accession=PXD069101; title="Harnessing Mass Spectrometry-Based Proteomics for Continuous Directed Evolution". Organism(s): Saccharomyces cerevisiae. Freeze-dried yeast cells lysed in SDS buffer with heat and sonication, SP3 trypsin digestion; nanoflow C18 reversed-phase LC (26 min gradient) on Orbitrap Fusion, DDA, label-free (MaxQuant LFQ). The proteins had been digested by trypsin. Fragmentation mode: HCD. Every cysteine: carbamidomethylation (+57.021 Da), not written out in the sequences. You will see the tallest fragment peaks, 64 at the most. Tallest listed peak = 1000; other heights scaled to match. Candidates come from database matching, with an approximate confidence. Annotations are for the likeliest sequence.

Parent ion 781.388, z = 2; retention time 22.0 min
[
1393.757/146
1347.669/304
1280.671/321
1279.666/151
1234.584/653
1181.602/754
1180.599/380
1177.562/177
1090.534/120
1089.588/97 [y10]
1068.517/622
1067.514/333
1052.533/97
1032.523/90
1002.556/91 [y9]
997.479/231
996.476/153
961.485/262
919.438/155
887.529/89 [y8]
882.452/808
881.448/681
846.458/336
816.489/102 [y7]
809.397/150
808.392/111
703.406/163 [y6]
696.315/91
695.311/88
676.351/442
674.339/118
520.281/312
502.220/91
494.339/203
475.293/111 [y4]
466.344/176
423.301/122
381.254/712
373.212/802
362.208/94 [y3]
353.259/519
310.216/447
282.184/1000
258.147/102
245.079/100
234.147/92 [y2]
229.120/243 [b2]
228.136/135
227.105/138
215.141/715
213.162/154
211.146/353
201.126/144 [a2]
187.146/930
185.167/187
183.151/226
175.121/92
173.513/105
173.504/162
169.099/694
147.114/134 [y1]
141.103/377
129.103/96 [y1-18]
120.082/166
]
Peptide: LDEDSDALDLLQSK (90%)
PTMs: none
Chemical formula: C65H108N16O28
Share of listed intensity explained: 8%
Cleavages seen: 10 of 13
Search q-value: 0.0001
Source protein: Ran GTPase-activating protein 1 (RNA1, P11745)
Precursor neutral mass: 1560.761 Da
Residues whose order the peaks leave open: L1-D2, E3-D4, D9-L10